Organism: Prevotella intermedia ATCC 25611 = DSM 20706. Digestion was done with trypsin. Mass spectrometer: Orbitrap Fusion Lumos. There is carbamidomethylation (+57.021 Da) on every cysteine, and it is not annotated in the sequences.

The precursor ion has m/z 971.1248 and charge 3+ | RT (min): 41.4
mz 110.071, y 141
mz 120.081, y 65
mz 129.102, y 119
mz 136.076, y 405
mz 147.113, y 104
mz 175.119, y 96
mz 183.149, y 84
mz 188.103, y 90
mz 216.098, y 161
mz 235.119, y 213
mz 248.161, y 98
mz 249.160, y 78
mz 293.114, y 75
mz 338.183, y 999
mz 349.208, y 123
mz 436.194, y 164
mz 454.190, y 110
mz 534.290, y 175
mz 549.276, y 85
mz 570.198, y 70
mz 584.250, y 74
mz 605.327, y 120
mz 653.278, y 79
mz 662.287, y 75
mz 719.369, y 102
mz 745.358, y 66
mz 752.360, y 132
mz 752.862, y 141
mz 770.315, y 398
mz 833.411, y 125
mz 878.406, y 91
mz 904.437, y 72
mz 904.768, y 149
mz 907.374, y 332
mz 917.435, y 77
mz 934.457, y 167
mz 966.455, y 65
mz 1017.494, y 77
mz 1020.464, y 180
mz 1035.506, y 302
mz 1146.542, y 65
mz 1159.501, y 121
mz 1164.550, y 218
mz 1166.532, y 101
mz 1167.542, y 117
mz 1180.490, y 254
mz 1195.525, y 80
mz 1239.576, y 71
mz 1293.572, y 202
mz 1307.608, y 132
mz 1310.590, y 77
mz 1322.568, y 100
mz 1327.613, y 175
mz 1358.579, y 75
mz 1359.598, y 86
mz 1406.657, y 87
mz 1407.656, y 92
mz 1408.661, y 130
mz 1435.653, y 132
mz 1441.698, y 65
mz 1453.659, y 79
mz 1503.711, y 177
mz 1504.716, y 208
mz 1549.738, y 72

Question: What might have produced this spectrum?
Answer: NSPHLDVDKWDTPILCIHGEMDYR (near certain)

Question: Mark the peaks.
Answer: {"y1": 175.119, "y2": 338.183, "y4": 584.250, "y6": 770.315, "y7": 907.374, "y7^2+": 454.190, "y8": 1020.464, "y9": 1180.490, "y10": 1293.572, "y11": 1406.657, "y12": 1503.711, "y12^2+": 752.360, "b4": 436.194, "b5": 549.276, "b8": 878.406, "b11": 1307.608, "b12": 1408.661, "b20^2+": 1164.550, "b7-18": 745.358, "PH internal": 235.119, "immonium H": 110.071, "immonium Y": 136.076, "y12^2+ iso1": 752.862, "y11 iso1": 1407.656, "y12 iso1": 1504.716}

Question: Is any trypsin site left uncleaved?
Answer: 1; cleavage was missed after K9.